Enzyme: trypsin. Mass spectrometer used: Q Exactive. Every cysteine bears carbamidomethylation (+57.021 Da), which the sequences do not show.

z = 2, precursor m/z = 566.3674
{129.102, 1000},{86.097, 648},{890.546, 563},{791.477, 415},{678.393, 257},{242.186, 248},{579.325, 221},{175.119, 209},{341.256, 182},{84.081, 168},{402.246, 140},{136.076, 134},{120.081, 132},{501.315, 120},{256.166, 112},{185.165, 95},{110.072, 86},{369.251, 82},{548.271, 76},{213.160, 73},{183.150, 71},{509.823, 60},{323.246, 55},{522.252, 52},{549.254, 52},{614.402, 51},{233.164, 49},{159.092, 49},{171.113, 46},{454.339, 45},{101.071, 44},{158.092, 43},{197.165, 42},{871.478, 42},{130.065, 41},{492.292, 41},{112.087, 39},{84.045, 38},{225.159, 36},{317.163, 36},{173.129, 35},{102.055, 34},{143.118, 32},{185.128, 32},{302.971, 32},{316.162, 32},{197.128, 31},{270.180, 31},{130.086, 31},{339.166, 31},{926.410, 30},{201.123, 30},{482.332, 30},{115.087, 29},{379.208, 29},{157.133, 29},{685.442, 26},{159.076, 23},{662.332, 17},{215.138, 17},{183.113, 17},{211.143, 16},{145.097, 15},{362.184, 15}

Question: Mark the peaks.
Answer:
  175.12 y1 +R
  379.21 y3 +FG
  492.29 y4 +I
  579.33 y5 +S
  678.39 y6 +V
  791.48 y7 +L
  890.55 y8 +V
  509.82 y9^2 +K
  242.19 b2 +LK
  341.26 b3 +V
  454.34 b4 +L
  158.09 y1-17
  362.18 y3-17
  501.32 y9-17^2
  225.16 b2-17
  323.25 b3-18
  173.13 SI-28 internal
  183.11 SI-18 internal
  185.17 VL-28 internal
  201.12 SI internal
  213.16 VL internal
  84.08 imm(K-17)
  86.10 imm(L/I)
  112.09 imm(R-17)
  120.08 imm(F)

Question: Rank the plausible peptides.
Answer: LKVLVSIFGR, probability 0.99